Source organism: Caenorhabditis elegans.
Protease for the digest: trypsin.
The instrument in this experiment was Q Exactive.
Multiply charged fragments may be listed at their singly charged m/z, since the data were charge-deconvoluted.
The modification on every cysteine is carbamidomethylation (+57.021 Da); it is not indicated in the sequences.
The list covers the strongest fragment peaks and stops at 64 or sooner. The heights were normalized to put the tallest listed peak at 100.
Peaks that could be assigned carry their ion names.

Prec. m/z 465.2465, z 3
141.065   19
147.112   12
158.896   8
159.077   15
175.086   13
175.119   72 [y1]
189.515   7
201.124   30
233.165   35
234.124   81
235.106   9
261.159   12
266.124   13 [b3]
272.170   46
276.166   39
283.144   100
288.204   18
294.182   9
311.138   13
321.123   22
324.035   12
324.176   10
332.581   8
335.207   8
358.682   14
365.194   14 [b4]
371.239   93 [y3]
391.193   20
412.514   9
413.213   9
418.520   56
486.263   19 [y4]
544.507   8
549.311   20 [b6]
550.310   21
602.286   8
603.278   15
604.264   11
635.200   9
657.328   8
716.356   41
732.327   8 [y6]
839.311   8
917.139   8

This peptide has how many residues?
Number of residues: 13.

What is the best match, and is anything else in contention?
GAHVIAIDMDPVR, probability 99%

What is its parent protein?
Trimethylguanosine synthase (tgs-1, Q94013), residues 412 to 424.

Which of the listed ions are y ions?
y1, y3, y4 and y6.

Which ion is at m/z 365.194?
Ion b4 is the peak at m/z 365.194: the first 4 residues (GAHV), charge 1+.

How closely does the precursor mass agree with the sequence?
Expected m/z 465.2467; deviation -0.5 ppm.